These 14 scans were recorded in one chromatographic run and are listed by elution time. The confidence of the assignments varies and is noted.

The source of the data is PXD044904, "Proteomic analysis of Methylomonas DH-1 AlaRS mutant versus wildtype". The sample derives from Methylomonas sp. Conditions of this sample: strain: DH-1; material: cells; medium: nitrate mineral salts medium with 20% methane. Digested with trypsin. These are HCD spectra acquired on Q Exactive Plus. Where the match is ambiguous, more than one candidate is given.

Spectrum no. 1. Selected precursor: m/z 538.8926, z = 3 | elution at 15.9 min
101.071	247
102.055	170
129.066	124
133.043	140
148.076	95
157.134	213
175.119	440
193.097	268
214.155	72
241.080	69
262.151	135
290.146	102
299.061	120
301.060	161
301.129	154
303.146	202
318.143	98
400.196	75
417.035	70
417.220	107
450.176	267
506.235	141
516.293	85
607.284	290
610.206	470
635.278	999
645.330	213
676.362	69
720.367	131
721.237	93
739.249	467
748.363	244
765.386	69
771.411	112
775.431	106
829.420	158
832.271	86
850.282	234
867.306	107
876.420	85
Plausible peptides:
1. [Carbamidomethyl]-YREELQEC[Carbamidomethyl]C[Carbamidomethyl]DR	medium, 65%
2. YRE[Carbamidomethyl]ELQEC[Carbamidomethyl]C[Carbamidomethyl]DR	very low, 10%
3. something else	very low, 25%
Marked peaks for the first candidate: 635.28 = b4+; 610.21 = y4+; 739.25 = y5+; 175.12 = y1+; 607.28 = a4+; 193.10 = a1+; 450.18 = y3+; 101.07 = immonium Q; 748.36 = b5+; 850.28 = y6-NH3+; 102.06 = immonium E; 506.24 = b3+; 133.04 = immonium C(cam); 720.37 = a5+; 867.31 = y6+; 290.15 = y2+; 318.14 = b4++; 721.24 = y5-H2O+; 876.42 = b6+

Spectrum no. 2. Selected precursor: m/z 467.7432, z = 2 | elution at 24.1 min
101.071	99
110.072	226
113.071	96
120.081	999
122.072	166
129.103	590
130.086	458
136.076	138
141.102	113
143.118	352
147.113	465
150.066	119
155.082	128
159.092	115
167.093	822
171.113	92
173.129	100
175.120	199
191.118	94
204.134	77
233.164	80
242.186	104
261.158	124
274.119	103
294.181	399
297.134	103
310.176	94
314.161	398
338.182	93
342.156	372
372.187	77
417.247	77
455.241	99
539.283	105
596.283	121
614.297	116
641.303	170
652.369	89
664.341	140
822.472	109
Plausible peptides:
1. [Carbamidomethyl]-HFIADFK	very low, 25%
2. H[Carbamidomethyl]FIADFK	very low, 20%
3. something else	low, 55%
Marked peaks for the first candidate: 120.08 = immonium F; 167.09 = a1+; 129.10 = y1-H2O+; 147.11 = y1+; 130.09 = y1-NH3+; 294.18 = y2+; 314.16 = a2+; 342.16 = b2+; 110.07 = immonium H; 641.30 = b5+; 261.16 = int(FI); 455.24 = b3+; 233.16 = int(FI-CO)

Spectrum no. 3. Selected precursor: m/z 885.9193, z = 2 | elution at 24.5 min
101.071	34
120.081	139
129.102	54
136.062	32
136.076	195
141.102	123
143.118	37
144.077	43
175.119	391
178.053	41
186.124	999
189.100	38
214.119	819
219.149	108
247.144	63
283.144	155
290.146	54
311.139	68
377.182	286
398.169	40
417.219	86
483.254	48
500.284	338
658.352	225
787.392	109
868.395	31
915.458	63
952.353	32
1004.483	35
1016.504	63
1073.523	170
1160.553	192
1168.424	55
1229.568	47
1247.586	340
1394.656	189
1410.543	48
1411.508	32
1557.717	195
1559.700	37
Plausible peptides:
1. [Carbamidomethyl]-GVYFSSGTQEGTPIDR	medium, 70%
2. something else	very low, 30%
Marked peaks: 186.12 = a2+; 214.12 = b2+; 175.12 = y1+; 1247.59 = y12+; 500.28 = y4+; 377.18 = b3+; 658.35 = y6+; 136.08 = immonium Y; 1557.72 = y14+; 1160.55 = y11+; 1394.66 = y13+; 1073.52 = y10+; 283.14 = int(YF-CO); 120.08 = immonium F; 787.39 = y7+; 311.14 = int(YF); 1016.50 = y9+; 915.46 = y8+; 290.15 = y2+; 483.25 = y4-NH3+; 1229.57 = y12-H2O+; 398.17 = int(YFS); 101.07 = immonium Q

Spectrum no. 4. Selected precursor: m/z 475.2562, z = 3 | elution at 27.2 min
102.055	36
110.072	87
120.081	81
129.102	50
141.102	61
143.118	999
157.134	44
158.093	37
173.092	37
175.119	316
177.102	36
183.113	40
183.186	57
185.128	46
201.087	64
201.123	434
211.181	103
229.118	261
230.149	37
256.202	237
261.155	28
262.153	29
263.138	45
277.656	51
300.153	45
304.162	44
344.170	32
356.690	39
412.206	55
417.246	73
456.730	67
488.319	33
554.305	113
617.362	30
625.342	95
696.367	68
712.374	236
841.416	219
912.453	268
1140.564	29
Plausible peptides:
1. [Carbamidomethyl]-LIDLAESAHIER	medium, 70%
2. something else	very low, 30%
Marked peaks: 143.12 = a1+; 201.12 = int(ID-CO); 175.12 = y1+; 912.45 = y8+; 229.12 = int(ID); 256.20 = a2+; 841.42 = y7+; 554.31 = y4+; 625.34 = y5+; 110.07 = immonium H; 417.25 = y3+; 456.73 = y8++; 201.09 = int(AE); 412.21 = y7-H2O++; 277.66 = y4++; 185.13 = int(LA); 157.13 = int(LA-CO); 304.16 = y2+; 356.69 = y6++; 173.09 = int(AE-CO); 158.09 = y1-NH3+; 102.06 = immonium E; 1140.56 = y10+

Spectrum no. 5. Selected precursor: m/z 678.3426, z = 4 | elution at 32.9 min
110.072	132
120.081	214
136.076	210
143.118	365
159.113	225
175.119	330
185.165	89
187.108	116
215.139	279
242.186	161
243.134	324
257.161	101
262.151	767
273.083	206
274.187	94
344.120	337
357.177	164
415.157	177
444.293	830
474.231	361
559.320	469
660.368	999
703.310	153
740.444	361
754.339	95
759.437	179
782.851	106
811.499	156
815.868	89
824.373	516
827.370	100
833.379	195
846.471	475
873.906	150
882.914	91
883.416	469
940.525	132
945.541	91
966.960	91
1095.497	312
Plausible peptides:
1. IENFDAHLEAHTEGTVVSVTDGIVR via the M+1 peak	medium, 70%
2. IENFDAHIEAHTEGTVVSVTDGIVR via the M+1 peak	very low, 30%
Marked peaks for the first candidate: 660.37 = y6+; 444.29 = y4+; 824.37 = b15-H2O++; 846.47 = y8+; 559.32 = y5+; 883.42 = b16++ 13C; 175.12 = y1+; 243.13 = b2+; 215.14 = a2+; 159.11 = int(VS-CO); 120.08 = immonium F; 833.38 = b15++; 759.44 = y7+; 357.18 = b3+; 873.91 = b16-H2O++; 110.07 = immonium H; 187.11 = int(VS); 782.85 = b14++; 257.16 = y2-NH3+; 827.37 = b7+; 754.34 = b13++; 274.19 = y2+; 945.54 = y9+; 882.91 = b16++; 966.96 = b18-H2O++

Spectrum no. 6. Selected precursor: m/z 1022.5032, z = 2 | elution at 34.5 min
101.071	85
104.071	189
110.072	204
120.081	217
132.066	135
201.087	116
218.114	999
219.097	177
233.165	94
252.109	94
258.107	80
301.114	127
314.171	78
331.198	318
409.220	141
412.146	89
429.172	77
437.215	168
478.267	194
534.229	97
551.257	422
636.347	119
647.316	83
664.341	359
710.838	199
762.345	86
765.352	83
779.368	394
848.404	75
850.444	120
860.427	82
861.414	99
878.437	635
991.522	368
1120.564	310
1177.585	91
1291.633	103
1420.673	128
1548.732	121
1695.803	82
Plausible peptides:
1. GN[Deamidated]KMNHGLAELNASSIGMAK	low, 40%
2. GNKMN[Deamidated]HGLAELNASSIGMAK	very low, 15%
3. something else	low, 45%
Marked peaks for the first candidate: 878.44 = y9+; 991.52 = y10+; 1120.56 = y11+; 110.07 = immonium H; 710.84 = b14-H2O++; 861.41 = y9-NH3+; 860.43 = y9-H2O+; 1695.80 = b17+; 314.17 = int(LAE); 848.40 = b17++

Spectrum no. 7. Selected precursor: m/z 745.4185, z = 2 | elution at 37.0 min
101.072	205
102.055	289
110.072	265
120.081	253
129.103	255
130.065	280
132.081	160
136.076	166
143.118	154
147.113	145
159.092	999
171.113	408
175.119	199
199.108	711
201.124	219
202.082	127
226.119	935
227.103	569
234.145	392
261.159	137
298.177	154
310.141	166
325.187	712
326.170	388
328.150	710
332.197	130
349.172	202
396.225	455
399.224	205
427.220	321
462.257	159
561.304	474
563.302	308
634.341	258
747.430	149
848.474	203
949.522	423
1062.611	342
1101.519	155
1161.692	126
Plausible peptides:
1. TPEVLTTLATLDSK via the M+1 peak	fairly high, 90%
Modifications: none | Backbone bonds with an ion: 12 of 13 | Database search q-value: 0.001 | Residues whose order the peaks leave open: T1-P2
Marked peaks: 199.11 = b2+; 328.15 = b3+; 949.52 = y9+; 171.11 = a2+; 234.15 = y2+; 326.17 = int(PEV); 1062.61 = y10+; 427.22 = b4+; 563.30 = y5+; 102.06 = immonium E; 634.34 = y6+; 129.10 = y1-H2O+; 399.22 = a4+; 848.47 = y8+; 349.17 = y3+; 310.14 = b3-H2O+; 462.26 = y4+; 747.43 = y7+; 147.11 = y1+

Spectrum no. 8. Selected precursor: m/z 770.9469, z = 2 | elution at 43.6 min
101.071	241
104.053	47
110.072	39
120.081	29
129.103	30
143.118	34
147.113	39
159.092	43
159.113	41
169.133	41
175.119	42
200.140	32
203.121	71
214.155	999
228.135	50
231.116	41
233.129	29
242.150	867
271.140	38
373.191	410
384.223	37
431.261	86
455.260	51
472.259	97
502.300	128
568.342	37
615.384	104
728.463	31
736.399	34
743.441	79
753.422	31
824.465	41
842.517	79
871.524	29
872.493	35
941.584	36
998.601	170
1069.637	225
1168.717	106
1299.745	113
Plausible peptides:
1. [Carbamidomethyl]-ALMVAGVNILANAVK	medium, 70%
2. something else	very low, 30%
Marked peaks: 214.16 = a2+; 242.15 = b2+; 373.19 = b3+; 101.07 = a1+; 1069.64 = y11+; 998.60 = y10+; 502.30 = y5+; 1299.75 = y13+; 615.38 = y6+; 472.26 = b4+; 431.26 = y4+; 842.52 = y8+; 203.12 = int(MV-CO); 228.14 = int(NI); 104.05 = immonium M; 231.12 = int(MV); 147.11 = y1+; 271.14 = int(GVN); 384.22 = int(GVNI); 941.58 = y9+; 200.14 = int(NI-CO); 728.46 = y7+; 129.10 = y1-H2O+

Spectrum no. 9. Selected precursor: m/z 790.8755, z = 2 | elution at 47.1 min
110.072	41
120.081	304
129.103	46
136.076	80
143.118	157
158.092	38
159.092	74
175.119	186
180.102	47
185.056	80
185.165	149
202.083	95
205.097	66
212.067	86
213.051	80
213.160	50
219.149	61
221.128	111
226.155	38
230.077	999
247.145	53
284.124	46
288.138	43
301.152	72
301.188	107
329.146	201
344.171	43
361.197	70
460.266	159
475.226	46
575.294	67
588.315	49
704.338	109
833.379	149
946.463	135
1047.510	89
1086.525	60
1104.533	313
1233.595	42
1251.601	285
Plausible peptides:
1. DNVFGTLEEDVWR via the M+1 peak	high, 99%
Modifications: none | Backbone bonds with an ion: 11 of 12 | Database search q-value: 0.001 | Residues whose order the peaks leave open: D1-N2
Marked peaks: 230.08 = b2+; 1104.53 = y9+; 120.08 = immonium F; 1251.60 = y10+; 329.15 = b3+; 175.12 = y1+; 460.27 = y3+; 833.38 = y6+; 946.46 = y7+; 704.34 = y5+; 202.08 = a2+; 1047.51 = y8+; 212.07 = b2-H2O+; 213.05 = b2-NH3+; 159.09 = immonium W; 301.15 = a3+; 361.20 = y2+; 575.29 = y4+; 205.10 = int(FG); 219.15 = int(VF-CO); 1086.53 = y9-H2O+; 247.15 = int(VF); 344.17 = y2-NH3+; 1233.60 = y10-H2O+; 158.09 = y1-NH3+

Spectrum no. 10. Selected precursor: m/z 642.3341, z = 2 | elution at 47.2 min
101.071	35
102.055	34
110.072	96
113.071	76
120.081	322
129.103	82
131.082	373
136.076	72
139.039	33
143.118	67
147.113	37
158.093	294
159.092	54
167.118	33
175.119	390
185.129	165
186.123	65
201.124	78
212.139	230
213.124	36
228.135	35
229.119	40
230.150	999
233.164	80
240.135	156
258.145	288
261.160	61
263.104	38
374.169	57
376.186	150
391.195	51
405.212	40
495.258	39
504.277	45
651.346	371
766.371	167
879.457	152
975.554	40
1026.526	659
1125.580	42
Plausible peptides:
1. [Carbamidomethyl]-TVFLDFITDR	medium, 70%
2. something else	very low, 30%
Marked peaks: 230.15 = a2+; 1026.53 = y8+; 175.12 = y1+; 131.08 = a1+; 651.35 = y5+; 120.08 = immonium F; 158.09 = y1-NH3+; 258.15 = b2+; 766.37 = y6+; 240.14 = b2-H2O+; 879.46 = y7+; 376.19 = int(FLD); 233.16 = int(FL-CO); 201.12 = int(LD-CO); 261.16 = int(FL); 374.17 = y3-NH3+; 391.20 = y3+; 504.28 = y4+; 405.21 = b3+; 229.12 = int(LD); 263.10 = int(DF)

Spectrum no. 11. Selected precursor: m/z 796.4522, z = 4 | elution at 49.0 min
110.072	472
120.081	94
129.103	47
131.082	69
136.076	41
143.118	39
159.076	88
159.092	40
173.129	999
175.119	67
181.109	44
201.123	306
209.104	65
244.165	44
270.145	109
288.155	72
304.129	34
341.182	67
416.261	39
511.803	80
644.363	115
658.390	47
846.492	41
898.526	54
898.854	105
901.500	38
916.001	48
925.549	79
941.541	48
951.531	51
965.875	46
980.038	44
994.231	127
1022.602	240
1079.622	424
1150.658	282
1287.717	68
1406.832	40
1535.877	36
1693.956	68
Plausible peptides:
1. SLSAEGVLSLRPDLLLASAHAGPPAVLEQLR via the M+2 peak	fairly high, 90%
Modifications: none | Backbone bonds with an ion: 13 of 30 | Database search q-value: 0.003 | Residues whose order the peaks leave open: S1-L2, G6-V7, L8-A19, P24-V26, L27-E28, Q29-L30
Marked peaks: 173.13 = a2+; 110.07 = immonium H; 1079.62 = y10+; 201.12 = b2+; 1150.66 = y11+; 1022.60 = y9+; 994.23 = y29+++; 644.36 = y12++; 270.15 = b3-H2O+; 898.85 = y26+++ 13C; 159.08 = int(SA); 511.80 = y9++; 925.55 = y8+; 288.16 = b3+; 131.08 = int(SA-CO); 1287.72 = y12+; 341.18 = b4-H2O+; 175.12 = y1+; 209.10 = int(AH); 898.53 = y26+++; 941.54 = y27+++; 658.39 = y5+; 181.11 = int(AH-CO); 846.49 = y24+++; 416.26 = y3+

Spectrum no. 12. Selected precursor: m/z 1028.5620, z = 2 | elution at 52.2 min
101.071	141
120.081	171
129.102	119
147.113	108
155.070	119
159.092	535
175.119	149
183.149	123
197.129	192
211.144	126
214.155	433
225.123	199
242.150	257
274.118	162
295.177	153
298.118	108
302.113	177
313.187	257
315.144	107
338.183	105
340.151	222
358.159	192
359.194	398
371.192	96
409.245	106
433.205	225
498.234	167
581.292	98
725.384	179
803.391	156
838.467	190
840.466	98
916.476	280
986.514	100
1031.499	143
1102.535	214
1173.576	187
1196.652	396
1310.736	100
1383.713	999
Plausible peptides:
1. QIALDGFLPLSGLQELPDK via the M+2 peak	fairly high, 90%
Modifications: none | Backbone bonds with an ion: 6 of 18 | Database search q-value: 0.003 | Residues whose order the peaks leave open: Q1-I2, L4-L8, P9-L10, S11-L16, P17-D18
Marked peaks: 214.16 = a2+; 359.19 = y3+; 1196.65 = y11+; 313.19 = b3+; 242.15 = b2+; 225.12 = b2-NH3+; 120.08 = immonium F; 295.18 = b3-H2O+; 101.07 = a1+; 129.10 = y1-H2O+; 147.11 = y1+; 409.25 = b4-NH3+; 986.51 = y9+; 581.29 = b6-NH3+; 840.47 = b8-H2O+; 371.19 = int(LQE)

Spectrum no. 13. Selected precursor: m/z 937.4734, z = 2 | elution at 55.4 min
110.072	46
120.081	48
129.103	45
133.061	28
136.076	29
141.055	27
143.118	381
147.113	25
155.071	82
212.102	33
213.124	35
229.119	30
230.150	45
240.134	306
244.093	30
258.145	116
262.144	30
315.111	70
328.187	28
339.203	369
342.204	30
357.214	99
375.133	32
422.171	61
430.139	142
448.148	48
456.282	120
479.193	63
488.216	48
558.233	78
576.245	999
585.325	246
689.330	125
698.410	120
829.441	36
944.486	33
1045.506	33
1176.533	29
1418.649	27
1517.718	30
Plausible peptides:
1. [Carbamidomethyl]-ISVVELMDQIIPGC[Carbamidomethyl]DK	medium, 75%
2. something else	very low, 25%
Marked peaks: 576.25 = y5+; 143.12 = a1+; 339.20 = b3-H2O+; 240.13 = b2-H2O+; 585.33 = b5+; 430.14 = int(PGC[Carbamidomethyl]D); 689.33 = y6+; 456.28 = b4+; 698.41 = b6+; 258.15 = b2+; 357.21 = b3+; 558.23 = y5-H2O+; 315.11 = int(PGC[Carbamidomethyl]); 479.19 = y4+; 422.17 = y3+; 488.22 = int(LMDQ); 129.10 = y1-H2O+; 230.15 = a2+; 944.49 = b8+; 1045.51 = y9+; 375.13 = int(MDQ); 229.12 = int(VE); 262.14 = y2+; 244.09 = int(DQ); 342.20 = int(VEL); 1176.53 = y10+; 328.19 = int(VVE); 147.11 = y1+

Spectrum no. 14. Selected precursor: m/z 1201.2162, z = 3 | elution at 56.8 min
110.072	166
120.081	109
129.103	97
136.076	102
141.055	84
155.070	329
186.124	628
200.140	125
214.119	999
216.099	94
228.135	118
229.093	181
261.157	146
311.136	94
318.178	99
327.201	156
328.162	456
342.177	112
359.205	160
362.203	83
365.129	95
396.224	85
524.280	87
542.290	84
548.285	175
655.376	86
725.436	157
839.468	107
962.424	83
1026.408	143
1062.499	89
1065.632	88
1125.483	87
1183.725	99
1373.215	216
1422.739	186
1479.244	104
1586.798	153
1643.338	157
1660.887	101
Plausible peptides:
1. VNNLTDYGC[Carbamidomethyl]FVEIEEGVEGLVHVSEM[Oxidation]DWTNK via the M+2 peak	fairly high, 90%
Modifications: carbamidomethylation on C9 and oxidation on M26 | Backbone bonds with an ion: 8 of 30 | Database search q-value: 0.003 | Residues whose order the peaks leave open: V1-N2, L4-T5, D6-H22, S24-D27, N30-K31
Marked peaks: 214.12 = b2+; 186.12 = a2+; 328.16 = b3+; 229.09 = int(NN); 548.29 = y4+; 110.07 = immonium H; 261.16 = y2+; 1026.41 = y8+; 200.14 = int(NL-CO); 228.14 = int(NL); 342.18 = int(NNL); 120.08 = immonium F; 136.08 = immonium Y; 129.10 = y1-H2O+; 365.13 = int(GC[Carbamidomethyl]F); 216.10 = int(TN); 311.14 = b3-NH3+; 524.28 = b5-H2O+; 1125.48 = y9+; 542.29 = b5+; 362.20 = y3+; 962.42 = y8-CH4SO+